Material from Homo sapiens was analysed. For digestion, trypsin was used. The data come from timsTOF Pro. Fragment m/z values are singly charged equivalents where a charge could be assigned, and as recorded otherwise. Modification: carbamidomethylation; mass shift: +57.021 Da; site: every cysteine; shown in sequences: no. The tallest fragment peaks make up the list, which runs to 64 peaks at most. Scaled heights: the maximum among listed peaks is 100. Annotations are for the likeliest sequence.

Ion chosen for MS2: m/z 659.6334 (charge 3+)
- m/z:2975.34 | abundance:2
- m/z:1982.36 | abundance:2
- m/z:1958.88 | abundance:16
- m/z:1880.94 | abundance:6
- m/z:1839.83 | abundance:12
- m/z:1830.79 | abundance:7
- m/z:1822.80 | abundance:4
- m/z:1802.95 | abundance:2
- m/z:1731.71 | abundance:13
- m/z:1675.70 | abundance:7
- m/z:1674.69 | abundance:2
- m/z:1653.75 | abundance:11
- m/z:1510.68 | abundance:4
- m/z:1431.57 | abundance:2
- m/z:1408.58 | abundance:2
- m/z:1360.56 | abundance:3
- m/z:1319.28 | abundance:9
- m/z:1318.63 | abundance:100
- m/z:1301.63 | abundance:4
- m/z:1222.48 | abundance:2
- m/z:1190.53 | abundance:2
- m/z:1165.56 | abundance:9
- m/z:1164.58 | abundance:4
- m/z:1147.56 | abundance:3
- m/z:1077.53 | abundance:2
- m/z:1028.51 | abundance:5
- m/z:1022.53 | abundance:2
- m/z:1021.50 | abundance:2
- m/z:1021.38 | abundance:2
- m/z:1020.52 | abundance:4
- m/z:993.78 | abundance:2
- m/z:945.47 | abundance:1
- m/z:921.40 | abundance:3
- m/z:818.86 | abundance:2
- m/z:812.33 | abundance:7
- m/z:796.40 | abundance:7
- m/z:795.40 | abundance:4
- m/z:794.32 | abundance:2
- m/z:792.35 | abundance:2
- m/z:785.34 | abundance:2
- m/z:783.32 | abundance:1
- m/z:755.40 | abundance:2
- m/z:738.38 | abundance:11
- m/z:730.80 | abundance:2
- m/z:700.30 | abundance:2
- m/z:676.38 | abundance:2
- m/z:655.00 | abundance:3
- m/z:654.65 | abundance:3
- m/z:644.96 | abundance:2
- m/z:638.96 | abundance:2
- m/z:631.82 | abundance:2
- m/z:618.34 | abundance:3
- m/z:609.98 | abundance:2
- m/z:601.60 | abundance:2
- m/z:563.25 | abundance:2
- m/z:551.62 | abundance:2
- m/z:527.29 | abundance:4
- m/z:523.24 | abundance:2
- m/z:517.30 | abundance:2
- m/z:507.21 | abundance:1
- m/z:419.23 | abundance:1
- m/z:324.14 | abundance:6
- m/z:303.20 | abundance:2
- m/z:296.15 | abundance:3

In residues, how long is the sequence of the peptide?
18 residues in total.

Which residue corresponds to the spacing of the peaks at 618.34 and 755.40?
A gap of 137.06 fits histidine (H), residue mass 137.06.

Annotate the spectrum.
296.15: a2, 303.20: y3, 324.14: b2, 517.30: y5, 618.34: y6, 730.80: b13^2, 738.38: y7-NH3, 755.40: y7, 794.32: b7-H2O, 812.33: b7, 818.86: y16-NH3^2, 1028.51: y10, 1147.56: y11-H2O, 1165.56: y11, 1222.48: b11, 1653.75: y16, 1674.69: b15, 1731.71: b16, 1822.80: y17-NH3, 1830.79: b17, 1839.83: y17

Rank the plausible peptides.
1. HWGSTNEHGSEHTVDGVK (confidence 99%)

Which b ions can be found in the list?
b2, b7, b11, b13, b15, b16 and b17.

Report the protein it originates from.
Carbonic anhydrase 1 (CA1, P00915), residues 97 to 114.

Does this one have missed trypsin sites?
Count: 0.

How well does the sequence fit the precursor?
Error in ppm: +0.6 (calculated m/z 659.6330).